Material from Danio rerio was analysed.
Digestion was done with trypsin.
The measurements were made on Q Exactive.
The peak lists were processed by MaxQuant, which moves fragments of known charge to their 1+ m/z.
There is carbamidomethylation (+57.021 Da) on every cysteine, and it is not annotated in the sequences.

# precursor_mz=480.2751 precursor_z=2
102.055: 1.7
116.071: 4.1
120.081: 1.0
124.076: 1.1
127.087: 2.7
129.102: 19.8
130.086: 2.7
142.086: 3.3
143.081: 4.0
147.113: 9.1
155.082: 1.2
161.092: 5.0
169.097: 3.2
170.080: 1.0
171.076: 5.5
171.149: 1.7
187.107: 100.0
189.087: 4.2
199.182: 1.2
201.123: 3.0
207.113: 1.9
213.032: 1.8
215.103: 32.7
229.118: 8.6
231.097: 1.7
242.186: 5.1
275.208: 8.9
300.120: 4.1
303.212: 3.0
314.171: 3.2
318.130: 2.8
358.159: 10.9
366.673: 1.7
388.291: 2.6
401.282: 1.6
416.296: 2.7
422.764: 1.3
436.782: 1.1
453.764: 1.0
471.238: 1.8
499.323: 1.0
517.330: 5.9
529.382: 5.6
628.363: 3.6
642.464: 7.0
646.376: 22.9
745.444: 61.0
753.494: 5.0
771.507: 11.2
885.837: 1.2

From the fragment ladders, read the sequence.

Converting the precursor at m/z 480.2751 (2+) to neutral mass gives 958.536 Da.

The y series goes from the C-terminus, and its starting value is water plus a proton (19.018):
y1 147.113: +128.095 = K
y2 275.208: +128.095 = K
y3 388.291: +113.083 = L/I
y4 517.330: +129.039 = E
y5 646.376: +129.046 = E
y6 745.444: +99.068 = V
Remaining mass between the last y ion and MH+: 214.10 = a gap that may be D + V (this step gives no order)

b series read N-terminus first; origin at a proton (1.007):
b2 215.103: +214.096 = a gap that may be D + V (this step gives no order)
b3 314.171: +99.068 = V

From these steps alone: [214.096 Da]VEELKK. L is written for L/I.

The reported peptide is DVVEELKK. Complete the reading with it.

214.096 = DV (calculated 214.095)
Whole peptide: calculated 958.534 Da, measured 958.536.

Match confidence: 99%
Peak identities: {"102.055": "immonium E", "129.102": "y(1)-H2O", "130.086": "y(1)-NH3", "147.113": "y(1)", "187.107": "a(2)", "201.123": "internal-VE-CO", "215.103": "b(2)", "229.118": "internal-VE", "242.186": "internal-LK", "275.208": "y(2)", "314.171": "b(3)", "358.159": "internal-VEE", "388.291": "y(3)", "422.764": "y(7)^2", "499.323": "y(4)-H2O", "517.330": "y(4)", "628.363": "y(5)-H2O", "646.376": "y(5)", "745.444": "y(6)"}